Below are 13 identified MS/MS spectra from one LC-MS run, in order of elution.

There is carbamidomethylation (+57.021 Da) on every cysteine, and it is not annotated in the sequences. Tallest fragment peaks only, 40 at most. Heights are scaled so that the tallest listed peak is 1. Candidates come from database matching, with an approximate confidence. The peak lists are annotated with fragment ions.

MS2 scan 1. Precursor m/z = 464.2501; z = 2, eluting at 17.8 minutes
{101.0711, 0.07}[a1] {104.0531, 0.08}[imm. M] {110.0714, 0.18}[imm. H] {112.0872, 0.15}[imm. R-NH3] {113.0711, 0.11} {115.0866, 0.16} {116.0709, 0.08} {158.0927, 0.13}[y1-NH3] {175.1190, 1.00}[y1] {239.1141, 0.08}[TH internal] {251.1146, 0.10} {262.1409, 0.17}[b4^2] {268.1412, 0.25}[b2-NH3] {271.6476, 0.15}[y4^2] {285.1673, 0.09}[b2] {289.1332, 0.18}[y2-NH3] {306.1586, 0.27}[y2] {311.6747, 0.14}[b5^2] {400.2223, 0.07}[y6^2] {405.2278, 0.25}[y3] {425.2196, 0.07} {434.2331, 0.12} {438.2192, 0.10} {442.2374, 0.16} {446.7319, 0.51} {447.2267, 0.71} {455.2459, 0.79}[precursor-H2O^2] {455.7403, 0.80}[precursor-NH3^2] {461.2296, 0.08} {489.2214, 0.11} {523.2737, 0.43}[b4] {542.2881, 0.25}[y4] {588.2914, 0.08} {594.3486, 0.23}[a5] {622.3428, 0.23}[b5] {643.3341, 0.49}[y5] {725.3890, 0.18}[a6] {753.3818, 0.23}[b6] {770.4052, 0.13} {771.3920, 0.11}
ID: QRTHVMR, 0.99
Molecular formula: C37H66N16O10S
Error: -1.3 ppm
Share of listed intensity explained: 72%

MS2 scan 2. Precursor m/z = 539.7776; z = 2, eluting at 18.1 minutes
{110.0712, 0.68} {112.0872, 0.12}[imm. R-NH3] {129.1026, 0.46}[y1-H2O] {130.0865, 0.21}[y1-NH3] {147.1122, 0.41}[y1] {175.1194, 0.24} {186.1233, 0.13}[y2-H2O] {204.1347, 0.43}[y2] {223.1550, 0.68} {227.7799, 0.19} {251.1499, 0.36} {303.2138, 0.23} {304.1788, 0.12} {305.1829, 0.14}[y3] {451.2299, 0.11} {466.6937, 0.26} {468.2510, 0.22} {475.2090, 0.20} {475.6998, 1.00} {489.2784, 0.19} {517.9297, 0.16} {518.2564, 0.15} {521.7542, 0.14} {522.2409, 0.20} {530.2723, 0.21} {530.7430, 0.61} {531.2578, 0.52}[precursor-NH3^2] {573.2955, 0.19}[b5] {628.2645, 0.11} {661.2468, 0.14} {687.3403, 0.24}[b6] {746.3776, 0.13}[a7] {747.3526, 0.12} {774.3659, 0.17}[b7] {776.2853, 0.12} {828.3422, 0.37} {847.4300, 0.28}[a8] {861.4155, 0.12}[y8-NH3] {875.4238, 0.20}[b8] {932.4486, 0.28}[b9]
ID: SLRSENSTGK, 0.99
Molecular formula: C42H75N15O18
Error: -0.7 ppm
Share of listed intensity explained: 37%

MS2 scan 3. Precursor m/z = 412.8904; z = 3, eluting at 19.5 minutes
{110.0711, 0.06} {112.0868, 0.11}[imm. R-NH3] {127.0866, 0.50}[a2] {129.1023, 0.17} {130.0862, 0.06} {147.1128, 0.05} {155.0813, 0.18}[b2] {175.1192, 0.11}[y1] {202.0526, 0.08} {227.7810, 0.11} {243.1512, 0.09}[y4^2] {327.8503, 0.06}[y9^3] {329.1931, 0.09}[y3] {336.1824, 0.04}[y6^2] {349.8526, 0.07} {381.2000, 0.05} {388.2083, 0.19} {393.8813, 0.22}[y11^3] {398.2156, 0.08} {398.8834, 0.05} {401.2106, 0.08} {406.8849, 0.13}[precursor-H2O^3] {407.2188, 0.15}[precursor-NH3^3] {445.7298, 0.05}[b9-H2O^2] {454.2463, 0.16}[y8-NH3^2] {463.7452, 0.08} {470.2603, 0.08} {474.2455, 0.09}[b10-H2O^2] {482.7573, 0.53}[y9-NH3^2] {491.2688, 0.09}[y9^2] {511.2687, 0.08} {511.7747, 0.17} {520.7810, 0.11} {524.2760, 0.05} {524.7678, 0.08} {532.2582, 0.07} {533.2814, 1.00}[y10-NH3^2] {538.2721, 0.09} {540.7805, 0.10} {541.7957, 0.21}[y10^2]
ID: GPTGPRGERGPR, 0.99
Molecular formula: C50H85N21O16
Error: +0.9 ppm
Share of listed intensity explained: 66%

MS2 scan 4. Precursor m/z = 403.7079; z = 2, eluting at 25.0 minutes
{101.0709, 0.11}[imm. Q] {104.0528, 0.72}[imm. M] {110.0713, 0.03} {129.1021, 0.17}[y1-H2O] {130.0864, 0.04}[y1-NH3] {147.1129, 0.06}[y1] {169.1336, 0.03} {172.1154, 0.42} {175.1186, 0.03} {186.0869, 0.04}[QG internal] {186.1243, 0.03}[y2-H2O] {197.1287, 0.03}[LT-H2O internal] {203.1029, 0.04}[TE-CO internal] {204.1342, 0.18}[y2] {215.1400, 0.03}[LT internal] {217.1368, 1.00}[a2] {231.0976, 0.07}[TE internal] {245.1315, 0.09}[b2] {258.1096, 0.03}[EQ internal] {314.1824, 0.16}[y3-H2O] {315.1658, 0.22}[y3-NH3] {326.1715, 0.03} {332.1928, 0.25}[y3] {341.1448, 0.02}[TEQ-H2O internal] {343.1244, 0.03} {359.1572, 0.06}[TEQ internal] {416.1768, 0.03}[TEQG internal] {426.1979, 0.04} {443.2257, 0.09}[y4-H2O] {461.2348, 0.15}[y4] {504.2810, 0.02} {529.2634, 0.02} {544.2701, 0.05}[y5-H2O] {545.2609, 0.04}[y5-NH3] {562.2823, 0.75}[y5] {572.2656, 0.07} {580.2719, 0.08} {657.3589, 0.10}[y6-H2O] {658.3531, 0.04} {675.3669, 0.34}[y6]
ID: MLTEQGK, 0.99
Molecular formula: C33H59N9O12S
Error: +1.1 ppm
Share of listed intensity explained: 85%

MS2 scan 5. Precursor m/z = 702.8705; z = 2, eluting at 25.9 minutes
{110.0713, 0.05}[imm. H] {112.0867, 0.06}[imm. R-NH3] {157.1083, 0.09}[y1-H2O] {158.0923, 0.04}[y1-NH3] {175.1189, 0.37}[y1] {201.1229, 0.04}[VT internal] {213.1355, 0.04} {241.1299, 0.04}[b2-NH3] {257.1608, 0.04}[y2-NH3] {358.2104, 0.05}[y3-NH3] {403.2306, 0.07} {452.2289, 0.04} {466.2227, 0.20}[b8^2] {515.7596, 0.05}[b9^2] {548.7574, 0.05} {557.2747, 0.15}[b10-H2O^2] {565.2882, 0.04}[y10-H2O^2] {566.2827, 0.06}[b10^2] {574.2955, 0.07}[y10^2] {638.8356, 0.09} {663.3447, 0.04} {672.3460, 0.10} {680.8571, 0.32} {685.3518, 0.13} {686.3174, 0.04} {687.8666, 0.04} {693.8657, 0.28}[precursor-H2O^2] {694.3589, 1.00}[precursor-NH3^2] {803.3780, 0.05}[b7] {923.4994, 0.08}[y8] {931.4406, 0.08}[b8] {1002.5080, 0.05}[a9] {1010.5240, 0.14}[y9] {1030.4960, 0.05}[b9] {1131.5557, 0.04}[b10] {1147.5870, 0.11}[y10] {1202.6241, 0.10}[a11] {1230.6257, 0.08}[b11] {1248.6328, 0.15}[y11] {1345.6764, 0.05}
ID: RTHSGTYQVTVR, 0.99
Molecular formula: C59H97N21O19
Error: -0.4 ppm
Share of listed intensity explained: 78%

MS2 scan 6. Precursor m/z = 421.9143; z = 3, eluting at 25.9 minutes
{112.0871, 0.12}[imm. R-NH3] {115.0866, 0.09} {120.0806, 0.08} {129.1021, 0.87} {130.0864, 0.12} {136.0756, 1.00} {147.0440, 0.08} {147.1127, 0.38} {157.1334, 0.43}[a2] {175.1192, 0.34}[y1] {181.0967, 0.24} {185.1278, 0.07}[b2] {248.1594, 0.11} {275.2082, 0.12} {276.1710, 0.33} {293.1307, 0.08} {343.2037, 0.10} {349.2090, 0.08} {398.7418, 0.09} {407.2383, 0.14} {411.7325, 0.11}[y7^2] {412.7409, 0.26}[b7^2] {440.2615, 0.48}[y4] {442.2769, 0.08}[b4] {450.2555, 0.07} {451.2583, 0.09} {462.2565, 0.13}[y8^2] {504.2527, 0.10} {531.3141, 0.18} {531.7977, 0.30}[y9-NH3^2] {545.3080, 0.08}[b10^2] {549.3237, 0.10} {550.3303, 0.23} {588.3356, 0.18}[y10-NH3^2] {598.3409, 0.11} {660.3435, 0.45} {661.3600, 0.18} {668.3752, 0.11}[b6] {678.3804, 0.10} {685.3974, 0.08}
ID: ALRTPERPPAR, 0.99
Molecular formula: C54H94N20O15
Error: +0.3 ppm
Share of listed intensity explained: 33%

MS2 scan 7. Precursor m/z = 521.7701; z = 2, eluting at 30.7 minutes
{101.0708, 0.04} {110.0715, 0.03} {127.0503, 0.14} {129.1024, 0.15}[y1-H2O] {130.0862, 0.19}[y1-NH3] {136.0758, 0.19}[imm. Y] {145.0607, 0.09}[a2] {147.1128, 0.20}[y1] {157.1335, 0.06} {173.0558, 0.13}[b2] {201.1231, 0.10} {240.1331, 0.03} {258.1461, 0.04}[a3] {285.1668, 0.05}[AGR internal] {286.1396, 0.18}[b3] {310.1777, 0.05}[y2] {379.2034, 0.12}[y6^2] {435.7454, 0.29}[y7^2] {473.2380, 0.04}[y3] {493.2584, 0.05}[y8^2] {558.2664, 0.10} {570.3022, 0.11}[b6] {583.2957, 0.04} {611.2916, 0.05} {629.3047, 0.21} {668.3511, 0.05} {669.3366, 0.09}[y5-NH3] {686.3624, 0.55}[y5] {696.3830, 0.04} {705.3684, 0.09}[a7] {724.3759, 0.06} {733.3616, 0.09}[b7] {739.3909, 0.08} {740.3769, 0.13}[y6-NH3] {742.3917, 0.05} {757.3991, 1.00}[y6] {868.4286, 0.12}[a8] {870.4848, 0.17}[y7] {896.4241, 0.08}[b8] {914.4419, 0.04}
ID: GDLAGRYYK, 0.99
Molecular formula: C47H71N13O14
Error: +1.2 ppm
Share of listed intensity explained: 79%

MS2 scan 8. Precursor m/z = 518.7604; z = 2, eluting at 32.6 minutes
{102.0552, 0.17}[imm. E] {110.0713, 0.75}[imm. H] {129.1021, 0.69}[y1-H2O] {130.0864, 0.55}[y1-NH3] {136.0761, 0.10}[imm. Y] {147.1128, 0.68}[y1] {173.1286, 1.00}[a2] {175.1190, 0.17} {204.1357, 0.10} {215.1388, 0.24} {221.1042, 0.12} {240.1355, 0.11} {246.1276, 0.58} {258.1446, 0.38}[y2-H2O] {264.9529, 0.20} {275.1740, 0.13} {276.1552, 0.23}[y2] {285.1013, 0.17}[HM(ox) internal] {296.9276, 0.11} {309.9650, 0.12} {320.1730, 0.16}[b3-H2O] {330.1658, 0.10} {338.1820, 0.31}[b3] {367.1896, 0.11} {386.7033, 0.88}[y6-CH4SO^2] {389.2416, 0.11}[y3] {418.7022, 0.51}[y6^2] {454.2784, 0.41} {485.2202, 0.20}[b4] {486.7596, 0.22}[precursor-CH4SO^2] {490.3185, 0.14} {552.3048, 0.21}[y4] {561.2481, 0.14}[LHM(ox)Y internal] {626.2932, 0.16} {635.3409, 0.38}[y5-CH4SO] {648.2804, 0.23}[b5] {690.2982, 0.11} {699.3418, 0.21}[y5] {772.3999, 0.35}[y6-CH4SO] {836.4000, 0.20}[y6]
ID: SLHM(ox)YLEK, 0.99
Molecular formula: C46H73N11O14S
Error: +0.3 ppm
Share of listed intensity explained: 75%

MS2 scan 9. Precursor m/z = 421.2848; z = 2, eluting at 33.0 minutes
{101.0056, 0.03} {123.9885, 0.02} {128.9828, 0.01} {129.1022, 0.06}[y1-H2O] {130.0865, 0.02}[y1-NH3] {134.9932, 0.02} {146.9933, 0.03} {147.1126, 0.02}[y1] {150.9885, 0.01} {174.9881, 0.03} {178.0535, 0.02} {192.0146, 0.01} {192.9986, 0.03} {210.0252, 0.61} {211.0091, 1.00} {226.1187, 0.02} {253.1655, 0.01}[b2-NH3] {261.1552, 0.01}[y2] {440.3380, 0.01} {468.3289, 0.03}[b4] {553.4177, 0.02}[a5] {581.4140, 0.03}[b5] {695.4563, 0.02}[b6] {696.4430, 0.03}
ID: IRVVLNK, 0.90
Molecular formula: C38H72N12O9
Error: +0.6 ppm
Share of listed intensity explained: 11%

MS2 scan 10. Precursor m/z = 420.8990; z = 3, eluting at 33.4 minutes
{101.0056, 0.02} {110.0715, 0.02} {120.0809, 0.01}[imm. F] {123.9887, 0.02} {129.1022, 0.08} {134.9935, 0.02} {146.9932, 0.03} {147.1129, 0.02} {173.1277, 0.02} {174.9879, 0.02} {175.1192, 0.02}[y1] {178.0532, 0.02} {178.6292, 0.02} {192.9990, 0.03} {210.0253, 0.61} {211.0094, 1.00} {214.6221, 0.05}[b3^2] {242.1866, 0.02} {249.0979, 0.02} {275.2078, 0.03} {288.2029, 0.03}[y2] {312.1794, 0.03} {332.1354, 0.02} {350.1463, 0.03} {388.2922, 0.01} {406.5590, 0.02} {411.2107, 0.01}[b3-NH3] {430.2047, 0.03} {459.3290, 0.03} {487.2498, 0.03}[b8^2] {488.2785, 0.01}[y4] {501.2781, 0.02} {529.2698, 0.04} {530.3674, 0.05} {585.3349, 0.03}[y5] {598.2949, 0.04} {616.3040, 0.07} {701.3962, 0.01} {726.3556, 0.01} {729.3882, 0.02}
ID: RRDFTPAELR, 0.90
Molecular formula: C54H89N19O16
Error: +1.3 ppm
Share of listed intensity explained: 8%
Apparently also in the isolation window: ERSGVSLAALKK/3 at m/z 420.25, with y1 at 147.1129; y2 at 275.2078; y3 at 388.2922; b4 at 430.2047; y4 at 459.3290; b5 at 529.2698; y5 at 530.3674; b6 at 616.3040; b7 at 729.3882

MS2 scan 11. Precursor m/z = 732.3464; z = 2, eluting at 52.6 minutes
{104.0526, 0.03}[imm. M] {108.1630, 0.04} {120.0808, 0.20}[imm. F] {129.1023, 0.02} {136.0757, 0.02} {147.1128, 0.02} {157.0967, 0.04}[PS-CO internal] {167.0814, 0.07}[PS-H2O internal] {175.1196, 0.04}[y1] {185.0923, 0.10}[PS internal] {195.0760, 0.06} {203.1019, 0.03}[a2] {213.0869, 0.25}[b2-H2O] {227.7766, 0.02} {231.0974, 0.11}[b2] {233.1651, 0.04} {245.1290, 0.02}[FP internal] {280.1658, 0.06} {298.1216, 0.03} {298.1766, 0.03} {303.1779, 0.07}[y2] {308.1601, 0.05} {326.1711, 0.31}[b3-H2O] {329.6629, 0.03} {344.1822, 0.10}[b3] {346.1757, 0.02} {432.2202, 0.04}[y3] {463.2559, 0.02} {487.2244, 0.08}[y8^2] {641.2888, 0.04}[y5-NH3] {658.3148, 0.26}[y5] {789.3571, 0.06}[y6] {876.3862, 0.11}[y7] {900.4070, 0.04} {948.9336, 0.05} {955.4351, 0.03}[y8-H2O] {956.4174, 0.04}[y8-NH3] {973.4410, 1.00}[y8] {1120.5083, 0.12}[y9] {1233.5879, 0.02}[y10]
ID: ETLFPSMPEEQR, 0.99
Molecular formula: C63H98N16O22S
Error: +1.4 ppm
Share of listed intensity explained: 85%

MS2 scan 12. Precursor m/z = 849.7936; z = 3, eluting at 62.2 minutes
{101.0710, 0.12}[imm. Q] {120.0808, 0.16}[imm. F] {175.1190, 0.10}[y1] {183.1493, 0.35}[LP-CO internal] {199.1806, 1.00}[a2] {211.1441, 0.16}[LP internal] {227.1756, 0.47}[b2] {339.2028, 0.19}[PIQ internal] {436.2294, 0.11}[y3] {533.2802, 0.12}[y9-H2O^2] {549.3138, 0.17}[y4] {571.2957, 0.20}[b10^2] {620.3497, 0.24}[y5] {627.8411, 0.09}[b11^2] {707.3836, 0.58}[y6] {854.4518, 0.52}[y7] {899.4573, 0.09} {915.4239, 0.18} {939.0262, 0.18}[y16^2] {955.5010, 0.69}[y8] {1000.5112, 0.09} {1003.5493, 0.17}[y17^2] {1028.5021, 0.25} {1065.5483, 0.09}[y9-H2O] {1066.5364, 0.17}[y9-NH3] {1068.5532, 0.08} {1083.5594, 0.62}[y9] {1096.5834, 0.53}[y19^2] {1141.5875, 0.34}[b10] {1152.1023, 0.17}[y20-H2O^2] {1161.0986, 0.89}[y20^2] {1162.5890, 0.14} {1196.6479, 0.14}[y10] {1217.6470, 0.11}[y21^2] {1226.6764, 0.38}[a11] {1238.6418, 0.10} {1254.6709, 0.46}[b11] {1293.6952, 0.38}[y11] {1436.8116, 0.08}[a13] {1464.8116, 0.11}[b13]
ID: LLEGEESRINLPIQTFSALNFR, 0.99
Molecular formula: C114H183N31O35
Error: +3.8 ppm
Share of listed intensity explained: 92%

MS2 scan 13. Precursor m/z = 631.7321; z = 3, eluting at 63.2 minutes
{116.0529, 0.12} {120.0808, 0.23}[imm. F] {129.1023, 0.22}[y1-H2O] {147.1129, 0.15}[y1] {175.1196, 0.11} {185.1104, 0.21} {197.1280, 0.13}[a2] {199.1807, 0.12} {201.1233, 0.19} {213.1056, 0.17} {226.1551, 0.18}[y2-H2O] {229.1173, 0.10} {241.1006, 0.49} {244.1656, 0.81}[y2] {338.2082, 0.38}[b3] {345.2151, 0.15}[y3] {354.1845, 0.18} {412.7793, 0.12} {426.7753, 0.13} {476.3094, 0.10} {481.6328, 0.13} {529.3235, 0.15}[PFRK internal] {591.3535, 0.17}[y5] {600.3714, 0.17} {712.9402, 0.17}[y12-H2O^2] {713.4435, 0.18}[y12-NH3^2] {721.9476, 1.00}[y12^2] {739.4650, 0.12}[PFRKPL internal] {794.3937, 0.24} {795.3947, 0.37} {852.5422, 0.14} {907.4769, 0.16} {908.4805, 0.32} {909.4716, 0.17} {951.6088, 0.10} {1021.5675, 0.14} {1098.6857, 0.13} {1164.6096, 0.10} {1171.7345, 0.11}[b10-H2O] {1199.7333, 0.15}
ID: (pyro)-QILLPFRKPLIVFTPK, 0.90
Molecular formula: C95H153N21O19
Error: +4.9 ppm
Share of listed intensity explained: 49%

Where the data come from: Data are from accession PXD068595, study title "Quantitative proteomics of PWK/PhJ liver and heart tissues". Organism of origin: Mus musculus. Study of the PWK/PhJ mouse as a model of diet-induced steatohepatitis with cardiac dysfunction. Male and female mice housed at thermoneutral or room temperature were fed chow or Western diet, and liver and heart tissues were profiled by label-free proteomics. Tissue powder lysed in guanidine hydrochloride, reduced, alkylated, trypsin digested, SPE desalted; nanoLC on 50 cm C18 column, Orbitrap Exploris 480, BoxCar DDA acquisition for individual samples; high-pH fractionated pooled library acquired by DDA. Recorded for this sample: strain: PWK/PhJ; material: heart. The protease here was trypsin. MS instrument: Orbitrap Exploris 480 | fragmentation: HCD.